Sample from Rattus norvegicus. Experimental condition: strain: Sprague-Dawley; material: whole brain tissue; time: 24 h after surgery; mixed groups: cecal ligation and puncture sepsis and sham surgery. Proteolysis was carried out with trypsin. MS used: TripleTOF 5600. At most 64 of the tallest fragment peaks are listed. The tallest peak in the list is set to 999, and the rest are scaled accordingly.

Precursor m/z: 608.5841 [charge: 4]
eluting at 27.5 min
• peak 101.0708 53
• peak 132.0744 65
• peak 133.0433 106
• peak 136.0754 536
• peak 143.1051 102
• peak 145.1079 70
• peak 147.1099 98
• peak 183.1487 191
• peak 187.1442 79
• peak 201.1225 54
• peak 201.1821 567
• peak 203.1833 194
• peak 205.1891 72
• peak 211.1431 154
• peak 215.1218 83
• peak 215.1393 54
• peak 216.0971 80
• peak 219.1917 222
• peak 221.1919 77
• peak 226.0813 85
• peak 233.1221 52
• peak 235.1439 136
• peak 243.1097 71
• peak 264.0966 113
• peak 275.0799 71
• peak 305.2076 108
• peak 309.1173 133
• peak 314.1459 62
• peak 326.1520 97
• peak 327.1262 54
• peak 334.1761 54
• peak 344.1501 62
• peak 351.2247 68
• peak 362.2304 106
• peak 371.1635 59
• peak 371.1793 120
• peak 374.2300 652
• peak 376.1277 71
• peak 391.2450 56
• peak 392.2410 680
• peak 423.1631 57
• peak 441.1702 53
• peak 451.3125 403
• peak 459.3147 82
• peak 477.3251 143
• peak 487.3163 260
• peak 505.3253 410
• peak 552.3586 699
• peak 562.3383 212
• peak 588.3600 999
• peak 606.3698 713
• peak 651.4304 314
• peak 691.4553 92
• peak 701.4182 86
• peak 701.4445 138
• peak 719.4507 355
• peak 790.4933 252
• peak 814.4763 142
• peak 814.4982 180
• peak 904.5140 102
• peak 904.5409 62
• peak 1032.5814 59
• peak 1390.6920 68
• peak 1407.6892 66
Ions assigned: 451.3125 = y1 +K[+304.2054], 552.3586 = y2 +T, 651.4304 = y3 +V, 814.4982 = y4 +Y, 392.2410 = b1 +[+304.2054]-S, 505.3253 = b2 +I, 606.3698 = b3 +T, 719.4507 = b4 +I, 790.4933 = b5 +A, 904.5409 = b6 +N, 1032.5814 = b7 +Q, 1407.6892 = b10 +TNC[+57.0215], 487.3163 = b2-H2O, 588.3600 = b3-H2O, 701.4445 = b4-H2O, 1390.6920 = b10-NH3, 477.3251 = a2, 691.4553 = a4, 183.1487 = int PL-CO, 187.1442 = int IT-CO, 201.1225 = int VT, 211.1431 = int PL, 215.1393 = int IT, 216.0971 = int TN, 275.0799 = int NC[+57.0215], 376.1277 = int TNC[+57.0215], 101.0708 = Q immonium, 133.0433 = C(cam) immonium, 136.0754 = Y immonium, 305.2076 = whole tag
Rank 1: [+304.2054]-SITIANQTNC[+57.0215]PLYVTK[+304.2054]
Conf.: very high, 99%
Modifications: an iTRAQ 8-plex tag on the N-terminus, carbamidomethylation on C10 and an iTRAQ 8-plex tag on K16 | Elemental formula: C93[13C]14H179N27[15N]2O32S | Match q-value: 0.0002 | Protein match: Dihydropyrimidinase-related protein 2 (Dpysl2, P47942) | Residues: 239-254 | Measured neutral mass: 2430.307 Da | Order taken from the database: T8-C10, P11-L12